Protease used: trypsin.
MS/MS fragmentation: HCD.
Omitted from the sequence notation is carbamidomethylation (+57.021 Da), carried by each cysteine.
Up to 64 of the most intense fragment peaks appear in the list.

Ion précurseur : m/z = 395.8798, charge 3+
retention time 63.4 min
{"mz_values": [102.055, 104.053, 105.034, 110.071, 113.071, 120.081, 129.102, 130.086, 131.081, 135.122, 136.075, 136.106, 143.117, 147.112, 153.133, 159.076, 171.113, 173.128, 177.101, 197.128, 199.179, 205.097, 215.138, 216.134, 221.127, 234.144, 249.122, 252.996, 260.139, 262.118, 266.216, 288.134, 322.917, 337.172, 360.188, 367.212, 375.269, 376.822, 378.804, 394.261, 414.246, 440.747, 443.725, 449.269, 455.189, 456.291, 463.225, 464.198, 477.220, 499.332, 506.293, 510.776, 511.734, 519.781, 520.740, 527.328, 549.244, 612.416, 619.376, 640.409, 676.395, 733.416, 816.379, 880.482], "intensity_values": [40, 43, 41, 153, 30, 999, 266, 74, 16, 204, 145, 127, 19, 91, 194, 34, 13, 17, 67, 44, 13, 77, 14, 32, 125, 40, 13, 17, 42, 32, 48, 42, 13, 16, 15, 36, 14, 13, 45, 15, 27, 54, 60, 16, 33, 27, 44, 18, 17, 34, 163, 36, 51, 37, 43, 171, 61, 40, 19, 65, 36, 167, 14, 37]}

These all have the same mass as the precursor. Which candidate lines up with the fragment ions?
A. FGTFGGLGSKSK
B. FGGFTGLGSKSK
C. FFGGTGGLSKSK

Answer: A

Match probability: 99%
Ion assignments: y1 147.11 | y2 234.14 | y4 449.27 | y5 506.29 | y6 619.38 | y7 676.40 | y8 733.42 | y8++ 367.21 | y9 880.48 | y9++ 440.75 | y11++ 519.78 | b2 205.10 | y1-H2O 129.10 | y1-NH3 130.09 | y2-H2O 216.13 | y11-H2O++ 510.78 | b3-H2O 288.13 | b6-H2O 549.24 | a2 177.10 | internal GT-CO 131.08 | internal GL-CO 143.12 | internal GT 159.08 | internal GL 171.11 | internal TF-CO 221.13 | internal TF 249.12 | internal FGG 262.12 | internal GSKS 360.19 | imm F 120.08